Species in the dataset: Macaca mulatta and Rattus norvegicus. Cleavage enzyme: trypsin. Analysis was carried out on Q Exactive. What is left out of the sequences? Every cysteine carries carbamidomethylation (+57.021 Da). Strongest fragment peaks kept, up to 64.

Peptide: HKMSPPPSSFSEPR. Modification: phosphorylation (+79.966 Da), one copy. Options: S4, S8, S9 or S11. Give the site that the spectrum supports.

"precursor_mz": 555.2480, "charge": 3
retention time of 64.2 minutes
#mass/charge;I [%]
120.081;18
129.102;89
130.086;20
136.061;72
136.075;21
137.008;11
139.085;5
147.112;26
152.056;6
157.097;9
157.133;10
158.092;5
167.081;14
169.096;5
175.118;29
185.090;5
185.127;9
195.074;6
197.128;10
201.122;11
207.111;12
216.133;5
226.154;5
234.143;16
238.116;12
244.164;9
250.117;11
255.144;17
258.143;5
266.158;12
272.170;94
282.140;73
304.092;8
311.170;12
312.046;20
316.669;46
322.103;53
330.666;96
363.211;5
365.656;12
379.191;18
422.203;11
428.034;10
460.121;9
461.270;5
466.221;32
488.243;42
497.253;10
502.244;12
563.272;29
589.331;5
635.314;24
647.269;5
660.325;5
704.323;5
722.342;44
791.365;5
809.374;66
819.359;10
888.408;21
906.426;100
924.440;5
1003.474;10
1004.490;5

The modification must be on S4, not on S8, to fit y9^2 at 502.244, y7 at 809.374 and y8 at 906.426. With the modification on S4 there is a fit to y6 at 722.342, y7 at 809.374 and y8 at 906.426; with it on S9 there is not. y6 at 722.342, y7 at 809.374 and y8 at 906.426 will fit S4 but will not fit S11. The site of modification is S4; the peptide is HKMS(ph)PPPSSFSEPR.

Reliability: 0.99
Interpreted peaks: 906.426 [y8], 330.666 [b6-H3PO4^2], 272.170 [y2], 282.140 [b5-H3PO4^2], 809.374 [y7], 722.342 [y6], 488.243 [y4], 466.221 [b4-H3PO4], 175.118 [y1], 563.272 [b5-H3PO4], 635.314 [y5], 888.408 [y8-H2O], 120.081 [Imm-F], 379.191 [b3-H2O], 255.144 [y2-NH3], 167.081 [PS-H2O internal], 266.158 [b2], 502.244 [y9^2], 1003.474 [y9], 157.097 [PS-CO internal], 185.090 [PS internal], 791.365 [y7-H2O], 660.325 [b6-H3PO4], 158.092 [y1-NH3]